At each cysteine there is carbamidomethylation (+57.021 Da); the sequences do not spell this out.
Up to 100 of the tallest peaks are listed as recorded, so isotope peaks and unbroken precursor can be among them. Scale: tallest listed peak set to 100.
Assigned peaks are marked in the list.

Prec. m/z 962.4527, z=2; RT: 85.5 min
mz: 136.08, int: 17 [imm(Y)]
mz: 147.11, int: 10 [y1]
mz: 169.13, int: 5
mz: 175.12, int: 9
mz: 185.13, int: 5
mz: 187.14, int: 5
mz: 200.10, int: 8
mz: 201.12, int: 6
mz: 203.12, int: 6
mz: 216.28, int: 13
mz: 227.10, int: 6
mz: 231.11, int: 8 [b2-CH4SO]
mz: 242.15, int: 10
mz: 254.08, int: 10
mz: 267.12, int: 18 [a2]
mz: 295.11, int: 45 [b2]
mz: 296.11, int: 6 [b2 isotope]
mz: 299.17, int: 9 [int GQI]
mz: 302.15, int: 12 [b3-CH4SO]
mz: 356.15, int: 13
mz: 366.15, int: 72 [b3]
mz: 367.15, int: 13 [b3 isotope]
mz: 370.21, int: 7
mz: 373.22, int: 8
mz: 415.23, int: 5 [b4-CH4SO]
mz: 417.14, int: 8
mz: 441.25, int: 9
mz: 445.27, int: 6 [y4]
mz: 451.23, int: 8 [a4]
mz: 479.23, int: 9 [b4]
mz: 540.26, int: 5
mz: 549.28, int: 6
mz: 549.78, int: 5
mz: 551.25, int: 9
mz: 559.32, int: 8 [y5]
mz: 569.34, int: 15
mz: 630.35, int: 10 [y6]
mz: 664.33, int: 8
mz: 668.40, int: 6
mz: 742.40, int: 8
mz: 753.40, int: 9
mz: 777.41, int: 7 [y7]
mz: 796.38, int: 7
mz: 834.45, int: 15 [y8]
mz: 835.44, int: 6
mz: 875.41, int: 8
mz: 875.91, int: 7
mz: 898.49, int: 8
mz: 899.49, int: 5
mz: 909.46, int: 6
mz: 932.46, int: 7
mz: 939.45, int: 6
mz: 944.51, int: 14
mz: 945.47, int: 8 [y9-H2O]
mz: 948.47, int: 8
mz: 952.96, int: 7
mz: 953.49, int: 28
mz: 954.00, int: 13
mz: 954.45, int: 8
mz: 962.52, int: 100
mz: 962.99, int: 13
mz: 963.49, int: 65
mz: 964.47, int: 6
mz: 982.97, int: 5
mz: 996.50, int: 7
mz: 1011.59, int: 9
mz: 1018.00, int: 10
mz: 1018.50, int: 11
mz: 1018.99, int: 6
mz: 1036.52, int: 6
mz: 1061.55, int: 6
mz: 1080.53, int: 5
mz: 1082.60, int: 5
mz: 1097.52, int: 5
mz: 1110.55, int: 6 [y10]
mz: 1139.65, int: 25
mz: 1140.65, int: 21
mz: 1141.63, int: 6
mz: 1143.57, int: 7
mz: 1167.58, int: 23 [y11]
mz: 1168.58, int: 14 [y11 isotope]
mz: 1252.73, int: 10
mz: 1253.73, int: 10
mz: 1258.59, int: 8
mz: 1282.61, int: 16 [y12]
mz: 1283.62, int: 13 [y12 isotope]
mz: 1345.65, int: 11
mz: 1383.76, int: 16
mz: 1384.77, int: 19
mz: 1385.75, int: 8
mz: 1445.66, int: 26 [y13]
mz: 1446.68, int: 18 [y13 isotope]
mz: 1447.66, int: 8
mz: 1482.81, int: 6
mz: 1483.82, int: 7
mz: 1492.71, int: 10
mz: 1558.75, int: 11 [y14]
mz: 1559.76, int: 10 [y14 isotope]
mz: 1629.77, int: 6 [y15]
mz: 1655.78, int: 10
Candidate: M[Oxidation]FAIYDGFEGFANGQIK, probability 99%
PTMs: oxidation on M1 | Formula: C89H126N20O26S | Precursor error: +1.9 ppm | Backbone bonds with an ion: 12 of 16 | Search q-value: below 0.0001 | Protein match: ATP-dependent 6-phosphofructokinase, platelet type (Pfkp, Q9WUA3) | Position in protein: 442-458 | Species: Mus musculus | Precursor neutral mass: 1922.891 Da
Likely co-fragmented peptide: LQQAVMLGALTEVPVPTR [z=2] - 175.12 (y1); 242.15 (b2); 370.21 (b3); 373.22 (y3); 441.25 (b4); 569.34 (y5); 668.40 (y6); 1139.65 (y11); 1252.73 (y12); 1383.76 (y13)

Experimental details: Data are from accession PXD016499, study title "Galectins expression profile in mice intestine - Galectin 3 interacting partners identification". The specimen is from Mus musculus. The peptides result from digestion with trypsin. These are HCD spectra.